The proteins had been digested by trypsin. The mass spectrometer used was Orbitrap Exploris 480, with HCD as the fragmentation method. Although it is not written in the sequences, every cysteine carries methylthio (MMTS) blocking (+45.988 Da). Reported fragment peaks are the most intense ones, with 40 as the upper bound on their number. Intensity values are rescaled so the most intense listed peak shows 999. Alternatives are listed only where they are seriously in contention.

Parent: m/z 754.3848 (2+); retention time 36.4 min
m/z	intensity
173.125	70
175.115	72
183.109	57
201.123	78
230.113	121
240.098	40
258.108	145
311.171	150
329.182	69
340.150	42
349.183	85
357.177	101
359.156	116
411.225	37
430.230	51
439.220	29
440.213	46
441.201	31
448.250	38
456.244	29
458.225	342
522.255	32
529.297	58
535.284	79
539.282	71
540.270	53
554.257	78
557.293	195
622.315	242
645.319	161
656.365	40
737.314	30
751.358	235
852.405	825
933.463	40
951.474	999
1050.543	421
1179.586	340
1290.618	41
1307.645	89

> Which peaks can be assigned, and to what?
349.183 y3 +SSR
448.250 y4 +V
535.284 y5 +S
622.315 y6 +S
751.358 y7 +E
852.405 y8 +T
951.474 y9 +V
1050.543 y10 +V
1179.586 y11 +E
1307.645 y12 +Q
201.123 b2 +VT
329.182 b3 +Q
458.225 b4 +E
557.293 b5 +V
656.365 b6 +V
933.463 y9-H2O
1290.618 y12-NH3
645.319 y12-H2O 2+
311.171 b3-H2O
440.213 b4-H2O
441.201 b4-NH3
539.282 b5-H2O
540.270 b5-NH3
430.230 a4
529.297 a5
230.113 internal TQ
240.098 internal QE-H2O
258.108 internal QE
357.177 internal QEV
359.156 internal TQE
456.244 internal QEVV

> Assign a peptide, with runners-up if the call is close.
VTQEVVTESSVSSR (confidence 99%)

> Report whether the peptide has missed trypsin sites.
Zero.

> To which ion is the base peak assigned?
It is y9 at m/z 951.474: the last 9 residues (VTESSVSSR), charge 1+.